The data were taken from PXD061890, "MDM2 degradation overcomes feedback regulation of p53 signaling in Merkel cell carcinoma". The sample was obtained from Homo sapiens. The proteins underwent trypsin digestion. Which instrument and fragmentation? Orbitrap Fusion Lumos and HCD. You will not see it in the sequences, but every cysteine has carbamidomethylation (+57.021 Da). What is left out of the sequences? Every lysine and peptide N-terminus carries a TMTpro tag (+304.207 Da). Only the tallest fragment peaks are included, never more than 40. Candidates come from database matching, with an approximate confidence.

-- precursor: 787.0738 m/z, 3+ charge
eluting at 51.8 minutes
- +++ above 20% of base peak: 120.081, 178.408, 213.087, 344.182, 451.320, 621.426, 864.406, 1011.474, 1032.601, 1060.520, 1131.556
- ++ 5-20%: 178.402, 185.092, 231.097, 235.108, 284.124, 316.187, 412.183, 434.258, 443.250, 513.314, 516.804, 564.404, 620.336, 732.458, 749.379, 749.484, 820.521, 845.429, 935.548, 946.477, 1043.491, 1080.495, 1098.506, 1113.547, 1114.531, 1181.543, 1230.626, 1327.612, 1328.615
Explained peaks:
120.08 → imm. F
185.09 → internal PD-CO
213.09 → internal PD
235.11 → internal FS
284.12 → internal PDA
412.18 → internal QPDA
434.26 → b1
451.32 → y1
516.80 → y7^2+
564.40 → y2
620.34 → b2
621.43 → y3
732.46 → y4-NH3
749.38 → b3
749.48 → y4
820.52 → y5
864.41 → b4
935.55 → y6
1011.47 → b5
1032.60 → y7
1080.50 → b6-H2O
1098.51 → b6
1181.54 → b7-H2O
1327.61 → b8
1328.62 → b8 M+1
Interpretation: EWEDFSTQPDAQGLK (prob. 99%)
Modifications: only the fixed ones | Molecular formula: C93[13C]14H161N21[15N]4O34 | Precursor mass error: +0.3 ppm | Share of listed intensity explained: 61% | Bonds covered: 13 of 14 | Protein: Protein angel homolog 1 (ANGEL1, Q9UNK9) | Protein's organism: Homo sapiens